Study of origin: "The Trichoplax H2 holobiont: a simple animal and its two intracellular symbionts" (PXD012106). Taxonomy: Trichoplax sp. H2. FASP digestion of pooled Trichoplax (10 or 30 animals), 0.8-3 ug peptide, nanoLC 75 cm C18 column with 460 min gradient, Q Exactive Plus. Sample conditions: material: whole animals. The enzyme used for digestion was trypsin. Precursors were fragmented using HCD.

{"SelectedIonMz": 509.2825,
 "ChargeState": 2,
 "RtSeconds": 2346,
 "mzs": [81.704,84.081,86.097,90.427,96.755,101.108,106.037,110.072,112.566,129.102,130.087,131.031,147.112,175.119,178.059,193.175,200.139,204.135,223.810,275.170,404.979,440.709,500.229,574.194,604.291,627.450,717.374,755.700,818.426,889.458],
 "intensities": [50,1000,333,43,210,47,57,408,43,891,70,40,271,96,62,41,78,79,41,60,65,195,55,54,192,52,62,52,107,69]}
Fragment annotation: {"y1": 147.112, "y2": 204.135, "y3": 275.170, "y6": 604.291, "y7": 717.374, "y8": 818.426, "y9": 889.458, "b2": 200.139, "y1-H2O": 129.102, "y1-NH3": 130.087, "a1": 101.108, "K-NH3 immonium": 84.081, "L/I immonium": 86.097}
Rank 1: KATLAEEAGK
Probability correct: 99%
Precursor mass error: +0.2 ppm; Matched intensity: 68%; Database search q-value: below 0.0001; Precursor neutral mass: 1016.550 Da